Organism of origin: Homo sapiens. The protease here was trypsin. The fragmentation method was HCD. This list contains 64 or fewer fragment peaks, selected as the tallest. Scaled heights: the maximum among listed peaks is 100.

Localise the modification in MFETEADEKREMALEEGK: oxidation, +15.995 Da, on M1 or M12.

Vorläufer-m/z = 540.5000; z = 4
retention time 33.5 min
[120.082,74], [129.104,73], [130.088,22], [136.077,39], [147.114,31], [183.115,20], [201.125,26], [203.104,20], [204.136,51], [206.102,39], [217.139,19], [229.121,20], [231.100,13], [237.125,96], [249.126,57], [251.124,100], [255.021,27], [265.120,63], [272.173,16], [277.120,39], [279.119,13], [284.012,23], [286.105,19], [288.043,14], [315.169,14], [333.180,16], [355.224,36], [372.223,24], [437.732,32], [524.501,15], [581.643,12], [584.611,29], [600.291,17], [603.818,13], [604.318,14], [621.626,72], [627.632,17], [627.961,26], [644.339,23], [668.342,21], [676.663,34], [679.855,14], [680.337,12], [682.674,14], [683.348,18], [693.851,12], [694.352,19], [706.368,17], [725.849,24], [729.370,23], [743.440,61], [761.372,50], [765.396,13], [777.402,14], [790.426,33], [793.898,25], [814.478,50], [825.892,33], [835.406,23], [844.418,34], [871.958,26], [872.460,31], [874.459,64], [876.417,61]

Modification site M12, peptide MFETEADEKREM(+15.99)ALEEGK. What is seen for y_13^2+ at 761.372, y_14^2+ at 825.892 and y_15^2+ at 876.417 fits M12 and does not fit M1.

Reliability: 99%
Assignments: [(120.08, "immonium F"), (129.10, "y_1-H2O"), (130.09, "y_1-NH3"), (147.11, "y_1"), (204.14, "y_2"), (251.12, "a_2"), (279.12, "b_2"), (315.17, "y_3-H2O"), (333.18, "y_3"), (524.50, "parent-CH4SO^4+"), (584.61, "y_15^3+"), (603.82, "y_10^2+"), (604.32, "y_10^2+ M+1"), (627.63, "y_16^3+"), (627.96, "y_16^3+ M+1"), (668.34, "y_11^2+"), (693.85, "y_12-CH4SO^2+"), (694.35, "y_12-CH4SO^2+ M+1"), (725.85, "y_12^2+"), (729.37, "y_13-CH4SO^2+"), (761.37, "y_13^2+"), (793.90, "y_14-CH4SO^2+"), (825.89, "y_14^2+"), (844.42, "y_15-CH4SO^2+"), (876.42, "y_15^2+")]